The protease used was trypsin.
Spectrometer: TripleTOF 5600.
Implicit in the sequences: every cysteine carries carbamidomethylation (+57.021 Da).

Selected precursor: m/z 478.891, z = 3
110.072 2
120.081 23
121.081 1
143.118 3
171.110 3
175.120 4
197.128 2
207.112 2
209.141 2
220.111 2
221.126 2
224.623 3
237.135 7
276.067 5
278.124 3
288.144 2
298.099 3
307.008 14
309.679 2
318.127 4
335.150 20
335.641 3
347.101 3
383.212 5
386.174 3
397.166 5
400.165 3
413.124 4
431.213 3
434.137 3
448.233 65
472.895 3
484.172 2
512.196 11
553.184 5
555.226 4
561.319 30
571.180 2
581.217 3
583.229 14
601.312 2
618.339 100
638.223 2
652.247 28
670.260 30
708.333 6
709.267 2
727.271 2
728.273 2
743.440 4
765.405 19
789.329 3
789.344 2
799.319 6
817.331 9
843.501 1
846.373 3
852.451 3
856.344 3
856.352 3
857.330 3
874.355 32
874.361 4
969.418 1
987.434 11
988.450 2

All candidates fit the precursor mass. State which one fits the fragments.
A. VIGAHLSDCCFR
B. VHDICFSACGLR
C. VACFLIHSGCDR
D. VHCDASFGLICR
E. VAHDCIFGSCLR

Best fit: D

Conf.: confident
Explained peaks: y1 = 175.120 | y2 = 335.150 | y3 = 448.233 | y3^2 = 224.623 | y4 = 561.319 | y5 = 618.339 | y5^2 = 309.679 | y6 = 765.405 | y6^2 = 383.212 | y7 = 852.451 | b2 = 237.135 | b3 = 397.166 | b4 = 512.196 | b5 = 583.229 | b6 = 670.260 | b6^2 = 335.641 | b7 = 817.331 | b8 = 874.355 | b9 = 987.434 | y2-17 = 318.127 | y3-17 = 431.213 | y5-17 = 601.312 | b6-18 = 652.247 | b7-18 = 799.319 | b7-18^2 = 400.165 | b8-18 = 856.344 | b9-18 = 969.418 | a2 = 209.141 | parent-18^3 = 472.895 | internal CD = 276.067 | internal HC = 298.099 | internal CDA = 347.101 | internal HCD = 413.124 | internal CDAS = 434.137 | Imm-H = 110.072 | Imm-F = 120.081